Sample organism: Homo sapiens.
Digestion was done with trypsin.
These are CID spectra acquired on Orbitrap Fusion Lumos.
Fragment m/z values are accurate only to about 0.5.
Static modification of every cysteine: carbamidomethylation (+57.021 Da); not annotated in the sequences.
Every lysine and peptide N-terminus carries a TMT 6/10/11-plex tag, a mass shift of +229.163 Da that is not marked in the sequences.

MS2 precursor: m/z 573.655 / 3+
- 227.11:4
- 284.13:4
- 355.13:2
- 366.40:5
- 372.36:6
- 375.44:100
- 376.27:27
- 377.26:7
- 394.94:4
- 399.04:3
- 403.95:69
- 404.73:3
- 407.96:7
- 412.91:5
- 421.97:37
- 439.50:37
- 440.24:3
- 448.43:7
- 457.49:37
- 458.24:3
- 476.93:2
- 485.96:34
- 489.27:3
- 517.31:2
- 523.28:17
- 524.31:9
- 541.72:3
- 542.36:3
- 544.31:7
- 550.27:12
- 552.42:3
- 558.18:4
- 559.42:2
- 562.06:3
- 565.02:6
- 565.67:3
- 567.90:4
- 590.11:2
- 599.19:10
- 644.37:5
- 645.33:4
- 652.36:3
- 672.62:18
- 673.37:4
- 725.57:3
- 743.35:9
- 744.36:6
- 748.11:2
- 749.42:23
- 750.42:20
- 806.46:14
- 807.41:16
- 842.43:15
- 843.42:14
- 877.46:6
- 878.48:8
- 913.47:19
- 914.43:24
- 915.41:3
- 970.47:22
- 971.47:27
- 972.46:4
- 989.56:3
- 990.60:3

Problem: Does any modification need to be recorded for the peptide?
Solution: No, none to report.

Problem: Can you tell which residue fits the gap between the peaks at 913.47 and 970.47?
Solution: A gap of 57.00 fits glycine (G), residue mass 57.02.

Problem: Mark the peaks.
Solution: y1 = 376.27 | y2 = 523.28 | y3 = 652.36 | y4 = 749.42 | y4 2+ = 375.44 | y5 = 806.46 | y5 2+ = 403.95 | y6 = 877.46 | y6 2+ = 439.50 | y8 2+ = 517.31 | b5 = 743.35 | b6 = 842.43 | b6 2+ = 421.97 | b7 = 913.47 | b7 2+ = 457.49 | b8 = 970.47 | b8 2+ = 485.96 | b10 2+ = 599.19 | b11 2+ = 672.62 | y1 isotope = 377.26

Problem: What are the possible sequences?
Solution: AQEQGVAGPEFK (0.99)

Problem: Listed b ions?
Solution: b5, b6, b7, b8, b10 and b11.

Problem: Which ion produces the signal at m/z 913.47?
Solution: m/z 913.47 is due to b7, that is, the first 7 residues (AQEQGVA), charge 1+.